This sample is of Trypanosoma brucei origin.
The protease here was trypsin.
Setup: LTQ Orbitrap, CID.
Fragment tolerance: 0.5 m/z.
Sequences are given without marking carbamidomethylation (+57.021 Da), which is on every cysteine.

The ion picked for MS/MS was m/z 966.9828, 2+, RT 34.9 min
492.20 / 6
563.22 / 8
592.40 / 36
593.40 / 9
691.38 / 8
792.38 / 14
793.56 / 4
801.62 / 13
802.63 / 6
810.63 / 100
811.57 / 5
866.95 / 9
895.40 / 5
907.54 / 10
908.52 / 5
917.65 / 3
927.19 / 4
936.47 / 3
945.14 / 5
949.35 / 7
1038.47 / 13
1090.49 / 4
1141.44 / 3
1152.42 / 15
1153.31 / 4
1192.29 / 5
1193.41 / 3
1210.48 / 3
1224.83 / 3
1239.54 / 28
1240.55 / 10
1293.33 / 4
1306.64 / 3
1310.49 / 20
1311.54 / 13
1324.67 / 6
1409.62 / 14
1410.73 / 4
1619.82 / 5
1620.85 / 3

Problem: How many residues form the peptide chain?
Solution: Length: 17 residues.

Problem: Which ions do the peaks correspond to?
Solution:
m/z 592.40: y4+
m/z 691.38: y5+ +V
m/z 792.38: y6+ +T
m/z 907.54: y7+ +D
m/z 1038.47: y8+ +M
m/z 1152.42: y9+ +N
m/z 1239.54: y10+ +S
m/z 1310.49: y11+ +A
m/z 1409.62: y12+ +V
m/z 1619.82: y14+ +PI
m/z 810.63: y14++
m/z 866.95: y15++ +I
m/z 895.40: b9+
m/z 801.62: y14-H2O++
m/z 1324.67: b13-NH3+
m/z 593.40: y4+ iso1
m/z 793.56: y6+ iso1
m/z 908.52: y7+ iso1
m/z 1153.31: y9+ iso1
m/z 1240.55: y10+ iso1
m/z 1311.54: y11+ iso1
m/z 1410.73: y12+ iso1
m/z 1620.85: y14+ iso1

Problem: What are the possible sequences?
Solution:
1) LSIPIVASNMDTVCEQR (0.99)

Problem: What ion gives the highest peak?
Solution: That peak, m/z 810.63, is y14++: the last 14 residues (PIVASNMDTVCEQR), charge 2+.

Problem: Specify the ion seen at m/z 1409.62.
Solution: At m/z 1409.62: y12+, corresponding to the last 12 residues (VASNMDTVCEQR), charge 1+.